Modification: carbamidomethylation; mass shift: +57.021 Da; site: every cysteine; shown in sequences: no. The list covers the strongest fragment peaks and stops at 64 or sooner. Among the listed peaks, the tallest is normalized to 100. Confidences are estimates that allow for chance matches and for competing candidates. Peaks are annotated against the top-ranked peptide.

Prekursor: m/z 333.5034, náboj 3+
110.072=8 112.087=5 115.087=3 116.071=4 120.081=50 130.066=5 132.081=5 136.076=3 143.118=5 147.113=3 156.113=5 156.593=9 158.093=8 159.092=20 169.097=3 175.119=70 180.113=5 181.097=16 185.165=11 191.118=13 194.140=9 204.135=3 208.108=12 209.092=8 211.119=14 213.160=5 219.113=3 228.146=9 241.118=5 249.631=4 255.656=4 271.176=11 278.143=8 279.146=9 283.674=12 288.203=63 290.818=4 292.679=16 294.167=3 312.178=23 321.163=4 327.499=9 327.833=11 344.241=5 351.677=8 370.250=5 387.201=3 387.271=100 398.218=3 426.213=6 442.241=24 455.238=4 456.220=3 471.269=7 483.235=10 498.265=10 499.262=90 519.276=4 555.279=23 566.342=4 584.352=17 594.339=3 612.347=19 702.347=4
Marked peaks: H immonium at 110.072, R-17 immonium at 112.087, F immonium at 120.081, y2^2 at 156.593, y1-17 at 158.093, W immonium at 159.092, y1 at 175.119, b2-18 at 208.108, b2-17 at 209.092, y3-17^2 at 241.118, y3^2 at 249.631, y4^2 at 278.143, b3-18 at 279.146, y7^3 at 290.818, y2-18 at 294.167, y2 at 312.178, prec-18^3 at 327.499, prec-18^3 isotope at 327.833, y5^2 at 351.677, b4-18 at 426.213, b5-18 at 483.235, y4 at 555.279, y5 at 702.347
Possible sequences: {"QPAFGWHR": "99%"}
Molecular formula: C47H63N15O10; Explained intensity: 37%; Protein match: L-ornithine 5-monooxygenase (pvdA, A0AAW9D659); Location: 42-49; Protein's organism: Burkholderia thailandensis; Precursor neutral mass: 997.488 Da; Residues the ladder does not order: P2-A3

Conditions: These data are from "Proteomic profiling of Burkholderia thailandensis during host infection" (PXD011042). Species listed for the study: Homo sapiens and Burkholderia thailandensis. Experimental condition: extract: total lysate (input); fraction: gel band 9. The proteins had been digested by trypsin. Run on Q Exactive.